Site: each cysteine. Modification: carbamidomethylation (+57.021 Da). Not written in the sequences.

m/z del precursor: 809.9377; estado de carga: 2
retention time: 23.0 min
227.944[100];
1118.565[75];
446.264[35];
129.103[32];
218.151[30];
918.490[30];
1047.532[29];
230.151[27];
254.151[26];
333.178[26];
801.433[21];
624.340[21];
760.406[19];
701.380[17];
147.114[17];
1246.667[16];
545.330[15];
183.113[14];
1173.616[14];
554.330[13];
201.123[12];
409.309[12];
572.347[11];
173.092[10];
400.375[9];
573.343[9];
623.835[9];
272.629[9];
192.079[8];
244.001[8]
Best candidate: VTATKAEGSTQVIDAK
Conf.: 99%
Alternatives: none close
Elemental formula: C68H119N19O26; Share of listed intensity explained: 74%; Backbone bonds with an ion: 11 of 15; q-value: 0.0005; From protein: Dihydrolipoyl dehydrogenase (DLD, G5C2C6); Position in protein: 162-177; Organism: Heterocephalus glaber
Explained peaks:
ion	m/z
y(1) +K	147.114
y(2) +A	218.151
y(3) +D	333.178
y(4) +I	446.264
y(5) +V	545.330
y(9)	918.490
y(10) +E	1047.532
y(11) +A	1118.565
y(12) +K	1246.667
y(12)²⁺	623.835
y(15)²⁺ +TAT	760.406
b(2) +VT	201.123
b(6)	572.347
b(7) +E	701.380
b(12)	1173.616
y(1)-H2O	129.103
b(2)-H2O	183.113
b(3)-H2O	254.151
b(6)-H2O	554.330
precursor-NH3²⁺	801.433
internal TA	173.092
internal TK	230.151

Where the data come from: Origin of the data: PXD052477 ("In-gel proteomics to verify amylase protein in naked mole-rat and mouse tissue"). Organisms in this study: Mus musculus and Heterocephalus glaber. Experimental condition: extract: in-gel tryptic digest. Cleavage enzyme: trypsin. Setup: Orbitrap Exploris 480, HCD.